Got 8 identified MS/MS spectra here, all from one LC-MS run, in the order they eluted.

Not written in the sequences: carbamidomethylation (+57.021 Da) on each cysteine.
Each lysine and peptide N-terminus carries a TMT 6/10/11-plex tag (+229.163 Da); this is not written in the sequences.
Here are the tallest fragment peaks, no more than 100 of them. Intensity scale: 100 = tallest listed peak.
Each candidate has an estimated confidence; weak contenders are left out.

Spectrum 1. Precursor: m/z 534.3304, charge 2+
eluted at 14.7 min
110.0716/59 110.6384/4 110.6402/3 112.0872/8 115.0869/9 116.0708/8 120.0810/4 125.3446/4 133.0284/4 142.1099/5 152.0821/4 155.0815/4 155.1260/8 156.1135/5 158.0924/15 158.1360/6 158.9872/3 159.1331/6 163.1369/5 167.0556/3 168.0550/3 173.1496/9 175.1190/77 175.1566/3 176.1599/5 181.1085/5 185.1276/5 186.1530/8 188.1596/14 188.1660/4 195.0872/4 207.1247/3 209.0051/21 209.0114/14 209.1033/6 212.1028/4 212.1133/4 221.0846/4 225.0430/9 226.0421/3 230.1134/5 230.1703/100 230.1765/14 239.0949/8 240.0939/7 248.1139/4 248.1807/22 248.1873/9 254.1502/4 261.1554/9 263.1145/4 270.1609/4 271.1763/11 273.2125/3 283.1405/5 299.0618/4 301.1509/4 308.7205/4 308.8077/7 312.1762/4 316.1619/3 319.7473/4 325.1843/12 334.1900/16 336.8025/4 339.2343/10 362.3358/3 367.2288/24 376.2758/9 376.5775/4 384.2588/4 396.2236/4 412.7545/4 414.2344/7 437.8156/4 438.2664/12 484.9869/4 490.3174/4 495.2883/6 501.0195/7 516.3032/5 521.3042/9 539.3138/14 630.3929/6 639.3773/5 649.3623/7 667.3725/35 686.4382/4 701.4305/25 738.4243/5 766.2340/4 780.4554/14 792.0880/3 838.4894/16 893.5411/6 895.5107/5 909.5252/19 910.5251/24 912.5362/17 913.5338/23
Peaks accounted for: y1 +R (175.1190); y5 (630.3929); y6 +A (701.4305); b1 +H (367.2288); b2 +A (438.2664); b3 +T (539.3138); b4 +Q (667.3725); b4++ (334.1900); b5 +I (780.4554); b6 +L (893.5411); y1-NH3 (158.0924); y2-NH3 (271.1763); y3-NH3 (384.2588); b3-H2O (521.3042); b4-H2O (649.3623); b4-H2O++ (325.1843); a1 (339.2343); a4 (639.3773); int(ATQ-H2O) (283.1405); int(ATQ) (301.1509); int(ATQI) (414.2344); immonium H (110.0716); immonium R-NH3 (112.0872); whole tag (230.1703)
Match: HATQILR
Posterior probability: 95%
PTMs: only the fixed ones | Bonds covered: 6 of 6 | Residues the ladder does not order: none

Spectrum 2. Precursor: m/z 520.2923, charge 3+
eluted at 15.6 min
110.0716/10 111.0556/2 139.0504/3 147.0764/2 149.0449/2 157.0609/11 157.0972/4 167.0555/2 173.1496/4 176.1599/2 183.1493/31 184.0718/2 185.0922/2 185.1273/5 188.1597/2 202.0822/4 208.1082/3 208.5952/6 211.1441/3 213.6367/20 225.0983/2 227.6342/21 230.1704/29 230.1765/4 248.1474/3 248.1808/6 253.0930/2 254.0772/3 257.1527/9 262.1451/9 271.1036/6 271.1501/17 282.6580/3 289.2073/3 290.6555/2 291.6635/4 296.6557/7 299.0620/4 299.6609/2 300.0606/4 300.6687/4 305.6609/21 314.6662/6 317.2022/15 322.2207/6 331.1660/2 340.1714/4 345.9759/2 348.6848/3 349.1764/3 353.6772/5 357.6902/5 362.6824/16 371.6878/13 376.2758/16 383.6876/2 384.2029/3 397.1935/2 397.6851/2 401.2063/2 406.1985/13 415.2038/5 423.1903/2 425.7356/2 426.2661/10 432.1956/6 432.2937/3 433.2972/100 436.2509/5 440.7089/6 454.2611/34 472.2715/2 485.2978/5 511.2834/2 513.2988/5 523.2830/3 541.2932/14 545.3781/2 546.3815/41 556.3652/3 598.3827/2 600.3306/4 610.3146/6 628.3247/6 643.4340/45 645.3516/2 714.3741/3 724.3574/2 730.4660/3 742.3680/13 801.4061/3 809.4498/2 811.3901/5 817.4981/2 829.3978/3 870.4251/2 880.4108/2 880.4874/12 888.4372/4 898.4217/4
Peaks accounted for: y1 +K (376.2758); y2 +G (433.2972); y3 +I (546.3815); y4 +P (643.4340); y4++ (322.2207); y5 +S (730.4660); y6 +S (817.4981); b1 +S (317.2022); b2 +H (454.2611); b2++ (227.6342); b3 +S (541.2932); b3++ (271.1501); b4 +S (628.3247); b4++ (314.6662); b5 +N (742.3680); b5++ (371.6878); b6 +S (829.3978); b6++ (415.2038); b2-H2O (436.2509); b3-H2O (523.2830); b3-H2O++ (262.1451); b4-H2O (610.3146); b4-H2O++ (305.6609); b5-H2O (724.3574); b5-H2O++ (362.6824); b6-H2O (811.3901); b6-H2O++ (406.1985); b7-H2O (898.4217); a1 (289.2073); a2 (426.2661); a3 (513.2988); a4 (600.3306); a5 (714.3741); a6 (801.4061); int(SP-CO) (157.0972); int(PI-CO) (183.1493); int(SN-H2O) (184.0718); int(SP) (185.0922); int(SN) (202.0822); int(PI) (211.1441); int(HS) (225.0983); immonium H (110.0716); whole tag (230.1704)
Match: SHSSNSSPIGK
Posterior probability: 99%
PTMs: only the fixed ones | Bonds covered: 10 of 10 | Residues the ladder does not order: none

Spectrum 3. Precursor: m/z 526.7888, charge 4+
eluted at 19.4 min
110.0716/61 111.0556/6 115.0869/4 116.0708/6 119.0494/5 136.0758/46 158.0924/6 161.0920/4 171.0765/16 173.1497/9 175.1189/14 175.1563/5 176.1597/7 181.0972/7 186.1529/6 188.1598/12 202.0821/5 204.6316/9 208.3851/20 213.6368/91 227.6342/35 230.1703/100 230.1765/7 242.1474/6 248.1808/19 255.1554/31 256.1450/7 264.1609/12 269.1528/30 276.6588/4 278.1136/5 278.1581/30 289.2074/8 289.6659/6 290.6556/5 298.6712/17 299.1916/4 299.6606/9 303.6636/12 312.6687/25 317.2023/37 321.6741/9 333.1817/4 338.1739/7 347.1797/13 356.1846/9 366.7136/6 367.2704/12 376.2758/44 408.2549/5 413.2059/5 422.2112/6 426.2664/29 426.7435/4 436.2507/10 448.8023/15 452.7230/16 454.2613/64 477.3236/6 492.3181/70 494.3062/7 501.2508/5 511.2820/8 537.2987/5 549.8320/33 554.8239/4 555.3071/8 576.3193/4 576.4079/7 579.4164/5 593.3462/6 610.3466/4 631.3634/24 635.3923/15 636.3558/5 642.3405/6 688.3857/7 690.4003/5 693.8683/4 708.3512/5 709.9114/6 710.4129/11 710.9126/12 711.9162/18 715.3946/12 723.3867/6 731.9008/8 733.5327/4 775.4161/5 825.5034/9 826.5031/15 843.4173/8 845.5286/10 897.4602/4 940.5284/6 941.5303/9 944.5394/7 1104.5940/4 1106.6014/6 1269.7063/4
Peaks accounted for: y1 +K (376.2758); y2 +K (733.5327); y2++ (367.2704); y3++ +Y (448.8023); y4++ +S (492.3181); y5++ +D (549.8320); y6++ +Y (631.3634); y7++ +N (688.3857); y8++ +S (731.9008); y9++ +S (775.4161); b1 +S (317.2023); b2 +H (454.2613); b2++ (227.6342); b3 +T (555.3071); b3++ (278.1581); b4 +S (642.3405); b4++ (321.6741); b6 +SN (843.4173); b6++ (422.2112); y8-NH3++ (723.3867); b2-H2O (436.2507); b3-H2O (537.2987); b3-H2O++ (269.1528); b4-H2O++ (312.6687); b5-H2O++ (356.1846); b6-H2O++ (413.2059); a1 (289.2074); a2 (426.2664); int(SN) (202.0821); int(NY) (278.1136); immonium H (110.0716); immonium Y (136.0758); whole tag (230.1703)
Match: SHTSSNYDSYKK
Posterior probability: 99%
PTMs: only the fixed ones | Bonds covered: 11 of 11 | Residues the ladder does not order: none

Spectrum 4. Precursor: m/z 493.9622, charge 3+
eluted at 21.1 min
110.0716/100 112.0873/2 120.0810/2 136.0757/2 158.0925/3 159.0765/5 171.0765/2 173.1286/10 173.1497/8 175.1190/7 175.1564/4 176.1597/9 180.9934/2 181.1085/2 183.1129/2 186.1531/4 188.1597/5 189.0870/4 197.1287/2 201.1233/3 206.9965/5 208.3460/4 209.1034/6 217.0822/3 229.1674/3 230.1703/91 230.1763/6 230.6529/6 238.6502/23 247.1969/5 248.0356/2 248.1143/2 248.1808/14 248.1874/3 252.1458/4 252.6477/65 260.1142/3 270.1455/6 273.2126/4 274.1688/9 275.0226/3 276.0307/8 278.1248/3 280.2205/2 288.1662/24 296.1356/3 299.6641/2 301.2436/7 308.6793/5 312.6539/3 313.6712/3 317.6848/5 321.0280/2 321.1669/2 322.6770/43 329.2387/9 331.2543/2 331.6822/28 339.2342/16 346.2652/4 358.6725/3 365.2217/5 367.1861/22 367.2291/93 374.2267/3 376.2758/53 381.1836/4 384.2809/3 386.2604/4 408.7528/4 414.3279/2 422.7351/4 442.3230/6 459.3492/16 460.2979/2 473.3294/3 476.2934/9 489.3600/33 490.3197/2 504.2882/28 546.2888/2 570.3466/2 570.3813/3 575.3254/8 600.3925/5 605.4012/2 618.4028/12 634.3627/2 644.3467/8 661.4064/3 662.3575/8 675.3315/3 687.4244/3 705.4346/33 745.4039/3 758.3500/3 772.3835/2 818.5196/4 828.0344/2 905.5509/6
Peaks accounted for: y1 +K (376.2758); y2 +L (489.3600); y3 +E (618.4028); y4 +S (705.4346); y5 +I (818.5196); y6 +S (905.5509); b1 +H (367.2291); b2 +H (504.2882); b2++ (252.6477); b3 +A (575.3254); b3++ (288.1662); b4 +S (662.3575); b4++ (331.6822); y3-H2O (600.3925); y4-H2O (687.4244); b4-H2O (644.3467); b4-H2O++ (322.6770); b6-H2O++ (422.7351); a1 (339.2342); a2 (476.2934); a4 (634.3627); int(AS) (159.0765); int(SI-CO) (173.1286); int(HA-CO) (181.1085); int(SI-H2O) (183.1129); int(SE-CO) (189.0870); int(SI) (201.1233); int(HA) (209.1034); int(SE) (217.0822); int(HAS-H2O) (278.1248); int(HAS) (296.1356); immonium H (110.0716); whole tag (230.1703)
Match: HHASISELK
Posterior probability: 99%
PTMs: only the fixed ones | Bonds covered: 8 of 8 | Residues the ladder does not order: none

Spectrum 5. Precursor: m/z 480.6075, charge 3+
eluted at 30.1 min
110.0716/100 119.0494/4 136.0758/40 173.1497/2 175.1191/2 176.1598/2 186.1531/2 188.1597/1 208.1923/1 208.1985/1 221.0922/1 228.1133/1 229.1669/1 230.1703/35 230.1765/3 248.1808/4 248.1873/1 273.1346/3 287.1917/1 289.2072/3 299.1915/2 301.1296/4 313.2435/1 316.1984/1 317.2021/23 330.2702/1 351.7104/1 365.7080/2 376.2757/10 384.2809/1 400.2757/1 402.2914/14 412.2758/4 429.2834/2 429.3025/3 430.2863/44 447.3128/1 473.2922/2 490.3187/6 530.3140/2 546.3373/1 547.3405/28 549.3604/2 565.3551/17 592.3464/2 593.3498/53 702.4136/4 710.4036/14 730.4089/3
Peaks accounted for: y1 +K (376.2757); y2 +N (490.3187); y3 +G (547.3405); y4 +Y (710.4036); b1 +S (317.2021); b2 +I (430.2863); b3 +Y (593.3498); b4 +H (730.4089); b4++ (365.7080); y2-NH3 (473.2922); y3-NH3 (530.3140); b2-H2O (412.2758); a1 (289.2072); a2 (402.2914); a3 (565.3551); a4 (702.4136); int(YG) (221.0922); int(YH-CO) (273.1346); int(YH) (301.1296); immonium H (110.0716); immonium Y (136.0758); whole tag (230.1703)
Match: SIYHYGNK
Posterior probability: 99%
PTMs: only the fixed ones | Bonds covered: 7 of 7 | Residues the ladder does not order: none

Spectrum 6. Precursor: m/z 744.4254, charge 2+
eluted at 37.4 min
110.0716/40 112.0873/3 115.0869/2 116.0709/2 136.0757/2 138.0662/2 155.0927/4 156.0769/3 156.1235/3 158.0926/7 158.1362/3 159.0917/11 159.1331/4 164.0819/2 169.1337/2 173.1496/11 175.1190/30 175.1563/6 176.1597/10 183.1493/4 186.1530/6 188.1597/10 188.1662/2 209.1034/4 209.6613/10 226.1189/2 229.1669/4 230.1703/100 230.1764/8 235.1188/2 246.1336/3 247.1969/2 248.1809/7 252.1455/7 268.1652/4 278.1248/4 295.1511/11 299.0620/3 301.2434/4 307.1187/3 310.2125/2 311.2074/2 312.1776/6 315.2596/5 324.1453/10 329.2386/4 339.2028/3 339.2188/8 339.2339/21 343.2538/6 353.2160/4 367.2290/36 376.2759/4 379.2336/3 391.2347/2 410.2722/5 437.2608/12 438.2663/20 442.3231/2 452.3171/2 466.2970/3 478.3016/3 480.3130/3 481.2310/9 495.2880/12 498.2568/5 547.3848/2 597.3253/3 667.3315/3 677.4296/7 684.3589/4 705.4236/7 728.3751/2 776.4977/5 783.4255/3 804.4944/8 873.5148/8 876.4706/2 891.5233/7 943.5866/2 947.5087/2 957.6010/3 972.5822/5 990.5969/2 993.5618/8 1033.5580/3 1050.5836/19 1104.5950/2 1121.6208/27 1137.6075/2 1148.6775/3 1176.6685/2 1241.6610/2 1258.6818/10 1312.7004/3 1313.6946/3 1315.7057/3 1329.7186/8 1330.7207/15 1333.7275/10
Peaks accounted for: y1 +R (175.1190); y2 +H (312.1776); y3 +W (498.2568); y4 +V (597.3253); y5 +S (684.3589); y6 +V (783.4255); y8 +PI (993.5618); y9 +G (1050.5836); y10 +A (1121.6208); b1 +H (367.2290); b2 +A (438.2663); b3 +G (495.2880); b5 +PI (705.4236); b5++ (353.2160); b6 +V (804.4944); b7 +S (891.5233); b8 +V (990.5969); b9 +W (1176.6685); y1-NH3 (158.0926); y2-NH3 (295.1511); y3-NH3 (481.2310); y5-NH3 (667.3315); y9-NH3 (1033.5580); y10-NH3 (1104.5950); b7-H2O (873.5148); b7-H2O++ (437.2608); b8-H2O (972.5822); a1 (339.2339); a2 (410.2722); a5 (677.4296); a6 (776.4977); a9 (1148.6775); int(AGP) (226.1189); int(GPI) (268.1652); int(PIV) (310.2125); int(WH) (324.1453); int(AGPI) (339.2028); immonium H (110.0716); immonium R-NH3 (112.0873); immonium W (159.0917); whole tag (230.1703)
Match: HAGPIVSVWHR
Posterior probability: 99%
PTMs: only the fixed ones | Bonds covered: 9 of 10 | Residues the ladder does not order: P4-I5

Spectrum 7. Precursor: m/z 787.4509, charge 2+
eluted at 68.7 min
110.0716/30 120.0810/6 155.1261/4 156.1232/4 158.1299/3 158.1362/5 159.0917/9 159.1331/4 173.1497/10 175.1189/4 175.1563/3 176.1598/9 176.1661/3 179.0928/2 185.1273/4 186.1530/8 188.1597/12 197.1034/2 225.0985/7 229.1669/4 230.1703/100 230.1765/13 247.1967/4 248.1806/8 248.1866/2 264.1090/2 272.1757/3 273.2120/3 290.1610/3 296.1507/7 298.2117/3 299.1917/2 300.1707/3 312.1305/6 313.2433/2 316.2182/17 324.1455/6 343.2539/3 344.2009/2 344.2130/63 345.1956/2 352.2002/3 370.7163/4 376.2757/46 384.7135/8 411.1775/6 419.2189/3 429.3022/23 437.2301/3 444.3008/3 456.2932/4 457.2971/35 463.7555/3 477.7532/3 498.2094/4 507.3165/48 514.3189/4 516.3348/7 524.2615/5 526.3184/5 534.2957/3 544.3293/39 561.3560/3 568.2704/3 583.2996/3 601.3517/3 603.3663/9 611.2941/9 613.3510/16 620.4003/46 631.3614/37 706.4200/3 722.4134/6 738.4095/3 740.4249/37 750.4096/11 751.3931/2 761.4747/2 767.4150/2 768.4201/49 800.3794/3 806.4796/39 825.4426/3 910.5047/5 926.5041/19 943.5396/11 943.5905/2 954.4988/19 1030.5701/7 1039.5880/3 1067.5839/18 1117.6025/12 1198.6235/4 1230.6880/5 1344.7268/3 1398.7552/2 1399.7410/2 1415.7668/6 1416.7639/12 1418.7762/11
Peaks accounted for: y1 +K (376.2757); y2 +M (507.3165); y3 +L (620.4003); y4 +W (806.4796); y5 +H (943.5396); y6 +S (1030.5701); y7 +S (1117.6025); y8 +L (1230.6880); b1 +N (344.2130); b2 +L (457.2971); b3 +S (544.3293); b4 +S (631.3614); b5 +H (768.4201); b5++ (384.7135); b6 +W (954.4988); b6++ (477.7532); b7 +L (1067.5839); b7++ (534.2957); b8 +M (1198.6235); y5-NH3 (926.5041); y5-NH3++ (463.7555); b3-H2O (526.3184); b4-H2O (613.3510); b5-H2O (750.4096); b5-NH3 (751.3931); a1 (316.2182); a2 (429.3022); a3 (516.3348); a4 (603.3663); a5 (740.4249); a7 (1039.5880); int(SH-CO) (197.1034); int(SH) (225.0985); int(WL-CO) (272.1757); int(HW-CO) (296.1507); int(WL) (300.1707); int(SSH) (312.1305); int(HW) (324.1455); int(SHW) (411.1775); int(HWL) (437.2301); int(SSHW) (498.2094); int(SHWL) (524.2615); int(HWLM) (568.2704); immonium H (110.0716); immonium W (159.0917); whole tag (230.1703)
Match: NLSSHWLMK
Posterior probability: 99%
PTMs: only the fixed ones | Bonds covered: 8 of 8 | Residues the ladder does not order: none

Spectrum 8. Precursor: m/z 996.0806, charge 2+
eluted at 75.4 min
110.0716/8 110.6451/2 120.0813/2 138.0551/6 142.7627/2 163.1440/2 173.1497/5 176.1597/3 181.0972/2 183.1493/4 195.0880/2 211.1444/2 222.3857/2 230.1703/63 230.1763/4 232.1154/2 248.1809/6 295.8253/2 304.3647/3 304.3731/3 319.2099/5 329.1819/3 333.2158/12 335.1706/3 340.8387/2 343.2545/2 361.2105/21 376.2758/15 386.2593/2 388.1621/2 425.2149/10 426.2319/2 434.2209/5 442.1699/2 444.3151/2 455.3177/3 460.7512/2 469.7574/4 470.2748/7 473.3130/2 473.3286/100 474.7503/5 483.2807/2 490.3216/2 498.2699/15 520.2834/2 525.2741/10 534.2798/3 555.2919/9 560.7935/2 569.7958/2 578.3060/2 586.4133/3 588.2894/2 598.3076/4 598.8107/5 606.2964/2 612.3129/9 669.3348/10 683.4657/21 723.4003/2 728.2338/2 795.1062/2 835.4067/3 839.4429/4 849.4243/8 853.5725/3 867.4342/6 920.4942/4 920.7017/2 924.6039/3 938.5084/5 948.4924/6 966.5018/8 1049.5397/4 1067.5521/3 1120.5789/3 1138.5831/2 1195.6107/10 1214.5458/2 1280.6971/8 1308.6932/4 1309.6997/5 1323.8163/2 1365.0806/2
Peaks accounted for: y1 +K (376.2758); y2 +P (473.3286); y3 +L (586.4133); y4 +P (683.4657); y6 +GL (853.5725); y7 +A (924.6039); b1 +M (361.2105); b2 +H (498.2699); b3 +G (555.2919); b4 +G (612.3129); b5 +G (669.3348); b7 +PT (867.4342); b8 +V (966.5018); b9 +T (1067.5521); b9++ (534.2798); b10 +A (1138.5831); b10++ (569.7958); b11 +G (1195.6107); b11++ (598.3076); b12 +L (1308.6932); y2-H2O (455.3177); b7-H2O (849.4243); b8-H2O (948.4924); b8-H2O++ (474.7503); b9-H2O (1049.5397); b9-H2O++ (525.2741); b10-H2O (1120.5789); b10-H2O++ (560.7935); a1 (333.2158); a2 (470.2748); a7 (839.4429); a8 (938.5084); a12 (1280.6971); int(LP-CO) (183.1493); int(HG) (195.0880); int(LP) (211.1444); int(VTAG) (329.1819); immonium H (110.0716); whole tag (230.1703); b11++ M+1 (598.8107); b12 M+1 (1309.6997)
Match: MHGGGPTVTAGLPLPK
Posterior probability: 99%
PTMs: only the fixed ones | Bonds covered: 14 of 15 | Residues the ladder does not order: P6-T7

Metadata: Species sampled: Homo sapiens. Conditions of this sample: run type: fraction series; material: cells; fraction: 8. Protein cleavage by trypsin. Recorded with HCD fragmentation (instrument: Q Exactive HF).